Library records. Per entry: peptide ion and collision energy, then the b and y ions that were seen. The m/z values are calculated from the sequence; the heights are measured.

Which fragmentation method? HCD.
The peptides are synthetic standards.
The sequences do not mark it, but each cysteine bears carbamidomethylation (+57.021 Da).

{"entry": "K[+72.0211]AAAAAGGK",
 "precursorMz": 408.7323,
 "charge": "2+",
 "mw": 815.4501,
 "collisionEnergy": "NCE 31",
 "masses": [147.113, 202.119, 204.134, 261.156, 272.160, 307.169, 332.193, 335.680, 403.230, 474.267, 485.272, 545.304, 613.330, 616.341, 670.352],
 "heights": [1000, 18, 211, 47, 627, 38, 660, 134, 98, 74, 448, 135, 364, 10, 89],
 "ann": ["y1", "y5^2", "y2", "y3", "b2", "b7^2", "y4", "b8^2", "y5", "y6", "b5", "y7", "b7", "y8", "b8"]}

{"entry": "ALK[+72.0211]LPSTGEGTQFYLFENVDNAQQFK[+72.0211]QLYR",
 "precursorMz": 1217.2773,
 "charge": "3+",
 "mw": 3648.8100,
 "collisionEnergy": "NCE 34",
 "masses": [175.119, 185.128, 338.182, 385.245, 451.266, 498.329, 579.325, 701.864, 779.441, 926.509, 969.525, 1054.568, 1127.594, 1182.627, 1253.664, 1255.653, 1367.707, 1402.721, 1482.734, 1484.709, 1565.785, 1581.802, 1695.845, 1824.887, 1971.956],
 "heights": [243, 75, 203, 1000, 164, 106, 249, 12, 240, 221, 13, 349, 11, 181, 118, 48, 188, 16, 295, 90, 13, 63, 88, 43, 38],
 "ann": ["y1", "b2", "y2", "b3", "y3", "b4", "y4", "b13^2", "y5", "y6", "b9", "y7", "b11", "y8", "y9", "b12", "y10", "b13", "y11", "y24^2", "b14", "y12", "y13", "y14", "y15"]}

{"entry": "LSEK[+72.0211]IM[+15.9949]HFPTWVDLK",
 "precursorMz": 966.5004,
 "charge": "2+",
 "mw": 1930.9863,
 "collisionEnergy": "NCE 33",
 "masses": [147.113, 201.123, 260.197, 330.166, 375.224, 474.292, 530.282, 571.803, 636.818, 643.366, 645.321, 660.372, 761.419, 790.401, 801.921, 858.472, 866.442, 927.460, 1005.540, 1074.529, 1142.599, 1272.629, 1289.635, 1402.719, 1458.709, 1557.777, 1672.804],
 "heights": [587, 183, 1000, 239, 521, 285, 517, 40, 53, 155, 24, 217, 74, 77, 46, 979, 28, 203, 422, 378, 351, 133, 134, 66, 41, 42, 89],
 "ann": ["y1", "b2", "y2", "b3", "y3", "y4", "b4", "y9^2", "b10^2", "b5", "y10^2", "y5", "y6", "b6", "y12^2", "y7", "y13^2", "b7", "y8", "b8", "y9", "b10", "y10", "y11", "b11", "b12", "b13"]}

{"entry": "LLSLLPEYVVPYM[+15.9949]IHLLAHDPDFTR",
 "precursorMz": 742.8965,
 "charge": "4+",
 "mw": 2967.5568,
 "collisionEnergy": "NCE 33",
 "masses": [175.119, 227.175, 276.167, 314.207, 423.235, 427.292, 444.204, 540.376, 614.638, 635.315, 661.336, 717.878, 750.342, 791.396, 887.401, 921.454, 958.438, 970.988, 1020.522, 1071.522, 1102.054, 1184.606, 1215.102, 1321.665],
 "heights": [120, 371, 79, 462, 189, 229, 287, 67, 76, 1000, 70, 90, 95, 50, 149, 840, 244, 248, 64, 295, 102, 154, 41, 160],
 "ann": ["y1", "b2", "y2", "b3", "y3", "b4", "y7^2", "b5", "y15^3", "y5", "y11^2", "y12^2", "y6", "y13^2", "y7", "y15^2", "y8", "y16^2", "y17^2", "y9", "y18^2", "y10", "y20^2", "y11"]}